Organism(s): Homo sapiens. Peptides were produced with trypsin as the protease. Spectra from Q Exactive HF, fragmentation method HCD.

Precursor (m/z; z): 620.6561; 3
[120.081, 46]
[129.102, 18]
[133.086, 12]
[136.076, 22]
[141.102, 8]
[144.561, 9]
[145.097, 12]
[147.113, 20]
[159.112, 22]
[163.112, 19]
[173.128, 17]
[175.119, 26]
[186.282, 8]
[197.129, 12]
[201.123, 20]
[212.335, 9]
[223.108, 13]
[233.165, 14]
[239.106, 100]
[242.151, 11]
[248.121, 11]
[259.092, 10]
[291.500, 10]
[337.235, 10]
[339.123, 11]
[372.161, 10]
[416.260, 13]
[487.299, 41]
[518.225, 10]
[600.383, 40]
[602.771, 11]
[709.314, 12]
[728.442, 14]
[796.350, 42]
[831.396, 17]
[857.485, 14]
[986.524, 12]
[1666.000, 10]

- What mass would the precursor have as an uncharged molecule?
  Subtract 1.00728 from the m/z and multiply the result by 3: 1858.946 Da.

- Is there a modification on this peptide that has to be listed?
  Yes, report oxidation on M4.

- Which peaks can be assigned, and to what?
  175.119 is y1, 416.260 is y3, 487.299 is y4, 600.383 is y5, 728.442 is y6, 857.485 is y7, 986.524 is y8, 242.151 is b2, 518.225 is b4

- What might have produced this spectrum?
  IQEM[Oxidation]IGSVEEQLAQLR
Match confidence: 0.99

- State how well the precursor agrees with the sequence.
  Calc. m/z 620.6559, error +0.3 ppm.

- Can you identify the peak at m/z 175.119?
  The m/z 175.119 peak is y1, meaning the last residue (R), charge 1+.

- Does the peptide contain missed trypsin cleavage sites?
  Missed cleavages: none.

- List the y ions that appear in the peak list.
  y1, y3, y4, y5, y6, y7 and y8.